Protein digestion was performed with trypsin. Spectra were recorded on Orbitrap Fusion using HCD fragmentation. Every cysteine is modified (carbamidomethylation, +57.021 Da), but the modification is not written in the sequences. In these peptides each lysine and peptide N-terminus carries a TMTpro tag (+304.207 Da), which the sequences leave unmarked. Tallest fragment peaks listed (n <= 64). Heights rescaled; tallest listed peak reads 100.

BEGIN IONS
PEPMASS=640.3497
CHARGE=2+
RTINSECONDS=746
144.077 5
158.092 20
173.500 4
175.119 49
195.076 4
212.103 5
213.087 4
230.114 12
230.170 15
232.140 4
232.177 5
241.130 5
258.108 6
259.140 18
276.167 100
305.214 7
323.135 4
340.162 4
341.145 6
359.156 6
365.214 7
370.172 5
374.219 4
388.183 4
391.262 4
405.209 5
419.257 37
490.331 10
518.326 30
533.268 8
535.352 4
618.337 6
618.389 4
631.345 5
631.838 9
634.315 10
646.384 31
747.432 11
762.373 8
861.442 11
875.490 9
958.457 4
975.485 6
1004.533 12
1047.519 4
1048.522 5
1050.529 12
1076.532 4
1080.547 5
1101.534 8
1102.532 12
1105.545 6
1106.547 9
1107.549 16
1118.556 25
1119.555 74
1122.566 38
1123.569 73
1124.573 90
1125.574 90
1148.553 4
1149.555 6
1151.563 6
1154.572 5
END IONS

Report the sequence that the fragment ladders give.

Precursor record: m/z 640.3497 | charge 2+ | neutral mass 1278.685 Da.

y ions: C-terminus first, starting mass water plus a proton (19.018):
y1 175.119: +156.101 = R
y2 276.167: +101.048 = T
y3 405.209: +129.042 = E
y4 533.268: +128.059 = Q
y5 634.315: +101.047 = T
y6 762.373: +128.058 = Q
y7 861.442: +99.069 = V
What is left from the last y ion to MH+: 418.25 = N with the terminal +304.21

b ions in order from the N-terminus, measured from a proton (1.007):
b1 419.257: +418.250 = N with the terminal +304.21
b2 518.326: +99.069 = V
b3 646.384: +128.058 = Q
b4 747.432: +101.048 = T
b5 875.490: +128.058 = Q
b6 1004.533: +129.043 = E
Difference between MH+ less water and the last b ion: 257.15 = a gap, perhaps R + T

This spectrum was matched to NVQTQETR, which has a computed mass of 1278.685 Da.

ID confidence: 99%
Matched peaks: 158.092: y(1)-NH3, 175.119: y(1), 259.140: y(2)-NH3, 276.167: y(2), 305.214: intact tag, 341.145: TQE-H2O internal, 359.156: TQE internal, 388.183: y(3)-NH3, 391.262: a(1), 405.209: y(3), 419.257: b(1), 490.331: a(2), 518.326: b(2), 533.268: y(4), 618.389: a(3), 631.345: precursor-H2O++, 631.838: precursor-NH3++, 634.315: y(5), 646.384: b(3), 747.432: b(4), 762.373: y(6), 861.442: y(7), 875.490: b(5), 1004.533: b(6)